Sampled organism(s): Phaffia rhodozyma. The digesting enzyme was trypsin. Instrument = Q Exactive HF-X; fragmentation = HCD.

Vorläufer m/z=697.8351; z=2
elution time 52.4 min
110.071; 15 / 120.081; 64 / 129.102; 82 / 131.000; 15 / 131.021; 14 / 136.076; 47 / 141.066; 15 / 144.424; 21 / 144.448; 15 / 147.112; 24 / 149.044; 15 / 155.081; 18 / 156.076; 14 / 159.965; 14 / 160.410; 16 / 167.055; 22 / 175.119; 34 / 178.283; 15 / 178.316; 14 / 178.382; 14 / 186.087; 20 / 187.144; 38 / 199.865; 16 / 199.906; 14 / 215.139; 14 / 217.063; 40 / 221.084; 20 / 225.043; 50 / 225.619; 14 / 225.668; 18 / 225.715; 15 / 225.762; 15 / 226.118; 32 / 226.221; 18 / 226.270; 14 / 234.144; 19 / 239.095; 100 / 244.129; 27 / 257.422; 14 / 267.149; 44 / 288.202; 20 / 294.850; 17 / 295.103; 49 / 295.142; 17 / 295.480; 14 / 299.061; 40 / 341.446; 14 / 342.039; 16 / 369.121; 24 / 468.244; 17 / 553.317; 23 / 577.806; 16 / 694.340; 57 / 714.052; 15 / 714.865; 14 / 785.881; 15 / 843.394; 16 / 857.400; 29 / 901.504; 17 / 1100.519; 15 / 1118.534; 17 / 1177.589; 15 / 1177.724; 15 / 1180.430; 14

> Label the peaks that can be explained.
147.11 = y1, 234.14 = y2, 468.24 = y4, 694.34 = y6, 857.40 = y7, 1100.52 = y9, 295.14 = b2, 129.10 = y1-H2O, 267.15 = a2, 120.08 = immonium F, 136.08 = immonium Y

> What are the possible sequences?
1. FFDKYPEYASK (99%)